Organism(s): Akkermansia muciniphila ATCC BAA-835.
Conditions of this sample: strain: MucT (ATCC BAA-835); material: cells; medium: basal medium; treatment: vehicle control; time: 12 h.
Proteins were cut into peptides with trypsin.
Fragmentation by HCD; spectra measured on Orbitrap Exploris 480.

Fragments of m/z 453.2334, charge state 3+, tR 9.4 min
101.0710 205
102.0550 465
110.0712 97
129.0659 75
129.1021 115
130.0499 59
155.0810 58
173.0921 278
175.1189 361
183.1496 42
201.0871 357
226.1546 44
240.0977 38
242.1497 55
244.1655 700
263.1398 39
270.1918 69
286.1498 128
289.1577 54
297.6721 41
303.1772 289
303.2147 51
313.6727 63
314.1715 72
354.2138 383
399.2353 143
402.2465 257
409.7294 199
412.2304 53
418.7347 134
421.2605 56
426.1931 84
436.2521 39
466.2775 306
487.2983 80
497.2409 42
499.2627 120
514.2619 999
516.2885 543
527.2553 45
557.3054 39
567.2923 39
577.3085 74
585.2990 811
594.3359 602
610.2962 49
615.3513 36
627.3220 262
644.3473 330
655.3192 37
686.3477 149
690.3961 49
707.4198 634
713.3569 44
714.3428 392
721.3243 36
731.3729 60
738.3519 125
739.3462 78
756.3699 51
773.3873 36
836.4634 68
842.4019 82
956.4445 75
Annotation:
175.1189,y1
303.1772,y2
402.2465,y3
516.2885,y4
644.3473,y5
773.3873,y6
270.1918,b2
399.2353,b3
514.2619,b4
585.2990,b5
714.3428,b6
842.4019,b7
956.4445,b8
286.1498,y2-NH3
499.2627,y4-NH3
627.3220,y5-NH3
756.3699,y6-NH3
567.2923,b5-H2O
557.3054,a5
686.3477,a6
173.0921,int. AE-CO
201.0871,int. AE
101.0710,immonium Q
102.0550,immonium E
Leading candidate: RIEDAEQNVQR [very strong]
Formula: C54H92N20O21; Calculated monoisotopic mass: 1356.6746 Da; Mass error: +2.8 ppm; Share of listed intensity explained: 57%; Cleavages seen: 9 of 10; Organism: Akkermansia muciniphila; Stretches of unproven order: R1-I2